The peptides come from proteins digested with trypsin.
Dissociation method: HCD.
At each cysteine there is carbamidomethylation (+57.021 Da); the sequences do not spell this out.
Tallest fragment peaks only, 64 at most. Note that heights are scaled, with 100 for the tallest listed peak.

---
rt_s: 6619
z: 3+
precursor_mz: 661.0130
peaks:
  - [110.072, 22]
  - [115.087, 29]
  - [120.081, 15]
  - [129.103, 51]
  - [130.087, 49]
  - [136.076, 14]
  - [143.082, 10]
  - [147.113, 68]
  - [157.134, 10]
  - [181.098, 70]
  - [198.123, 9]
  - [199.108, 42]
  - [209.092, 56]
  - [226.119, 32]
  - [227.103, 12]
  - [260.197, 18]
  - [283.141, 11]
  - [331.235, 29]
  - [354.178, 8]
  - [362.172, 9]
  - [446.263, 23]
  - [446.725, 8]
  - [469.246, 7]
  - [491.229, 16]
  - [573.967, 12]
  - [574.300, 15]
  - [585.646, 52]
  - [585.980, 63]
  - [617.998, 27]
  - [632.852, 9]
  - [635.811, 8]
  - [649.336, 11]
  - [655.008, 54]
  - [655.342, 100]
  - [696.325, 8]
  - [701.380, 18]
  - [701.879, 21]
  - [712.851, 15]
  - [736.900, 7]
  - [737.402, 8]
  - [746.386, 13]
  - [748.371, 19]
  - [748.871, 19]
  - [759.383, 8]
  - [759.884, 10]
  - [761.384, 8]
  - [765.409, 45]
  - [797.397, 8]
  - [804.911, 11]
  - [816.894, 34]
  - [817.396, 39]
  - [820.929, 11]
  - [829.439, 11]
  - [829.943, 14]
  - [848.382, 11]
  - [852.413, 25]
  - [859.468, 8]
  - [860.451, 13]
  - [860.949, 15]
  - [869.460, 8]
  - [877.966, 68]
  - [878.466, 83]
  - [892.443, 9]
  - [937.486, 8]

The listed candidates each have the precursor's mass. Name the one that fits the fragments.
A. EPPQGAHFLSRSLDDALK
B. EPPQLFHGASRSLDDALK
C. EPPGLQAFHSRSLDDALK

Final answer: A, EPPQGAHFLSRSLDDALK.

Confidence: near certain
Marked peaks:
  147.113 y1
  260.197 y2
  331.235 y3
  446.263 y4
  632.852 y11(2+)
  701.380 y12(2+)
  736.900 y13(2+)
  765.409 y14(2+)
  829.439 y15(2+)
  877.966 y16(2+)
  585.646 y16(3+)
  617.998 y17(3+)
  227.103 b2
  129.103 y1-18
  130.087 y1-17
  820.929 y15-17(2+)
  869.460 y16-17(2+)
  209.092 b2-18
  491.229 b5-18
  759.383 b14-18(2+)
  816.894 b15-18(2+)
  852.413 b16-18(2+)
  199.108 a2
  655.008 parent-18(3+)
  655.342 parent-17(3+)
  198.123 internal-PQ-28
  226.119 internal-PQ
  283.141 internal-PQG
  354.178 internal-PQGA
  110.072 imm. H
  120.081 imm. F
  585.980 y16(3+)+i
  701.879 y12(2+)+i
  737.402 y13(2+)+i
  759.884 b14-18(2+)+i
  817.396 b15-18(2+)+i
  829.943 y15(2+)+i
  878.466 y16(2+)+i